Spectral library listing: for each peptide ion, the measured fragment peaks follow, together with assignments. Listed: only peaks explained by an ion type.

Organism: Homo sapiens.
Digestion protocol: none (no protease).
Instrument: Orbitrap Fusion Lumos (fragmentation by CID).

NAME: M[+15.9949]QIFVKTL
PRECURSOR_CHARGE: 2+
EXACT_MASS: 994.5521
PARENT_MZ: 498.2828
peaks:
864.469 [9] <b7>
763.416 [61] <b6>
720.467 [57] <y6>
702.457 [9] <y6-H2O>
635.323 [99] <b5>
618.295 [31] <b5-NH3>
607.381 [100] <y5>
607.330 [13] <a5>
536.253 [21] <b4>
466.283 [36] <precursor-CH4SO++>
460.313 [23] <y4>
432.736 [27] <b7++>
423.730 [43] <b7-H2O++>
389.185 [86] <b3>
361.244 [86] <y3>
343.234 [11] <y3-H2O>
276.101 [42] <b2>
259.075 [9] <b2-NH3>
233.149 [33] <y2>
215.139 [23] <y2-H2O>
Probability correct: 99%

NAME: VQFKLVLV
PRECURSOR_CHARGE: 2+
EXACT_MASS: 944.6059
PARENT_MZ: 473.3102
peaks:
846.550 [1] <y7>
828.534 [49] <b7>
718.487 [100] <y6>
715.451 [40] <b6>
616.384 [3] <b5>
571.417 [6] <y5>
503.300 [1] <b4>
485.288 [1] <b4-H2O>
454.339 [1] <internal-KLVL>
423.776 [5] <y7++>
414.770 [36] <b7++>
404.227 [1] <internal-QFK>
375.202 [6] <b3>
358.228 [1] <b6++>
276.171 [1] <internal-FK>
231.170 [15] <y2>
228.134 [26] <b2>
213.160 [1] <y2-H2O>
211.108 [9] <b2-NH3>
Probability correct: 99%

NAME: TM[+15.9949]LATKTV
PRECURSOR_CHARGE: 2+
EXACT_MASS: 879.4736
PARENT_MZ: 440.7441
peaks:
763.400 [26] <b7>
662.354 [38] <b6>
644.342 [6] <b6-H2O>
632.398 [100] <y6>
614.387 [14] <y6-H2O>
534.257 [10] <b5>
519.314 [37] <y5>
516.247 [4] <b5-H2O>
448.278 [6] <y4>
414.270 [6] <internal-LATK>
408.745 [22] <precursor-CH4SO++>
382.205 [17] <b7++>
373.198 [28] <b7-H2O++>
362.173 [21] <b3>
347.228 [7] <y3>
344.165 [4] <b3-H2O>
249.090 [51] <b2>
219.134 [17] <y2>
201.123 [11] <y2-H2O>
185.093 [2] <b2-CH4SO>
Probability correct: 99%

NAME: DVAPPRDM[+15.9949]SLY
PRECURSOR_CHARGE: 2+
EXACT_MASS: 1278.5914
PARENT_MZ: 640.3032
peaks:
1098.527 [8] <b10>
1065.503 [3] <y9>
994.466 [24] <y8>
985.444 [2] <b9>
897.415 [2] <y7>
549.766 [39] <b10++>
540.760 [9] <b10-H2O++>
533.255 [39] <y9++>
497.737 [100] <y8++>
286.139 [5] <b3>
215.102 [3] <b2>
187.107 [2] <a2>
Probability correct: 99%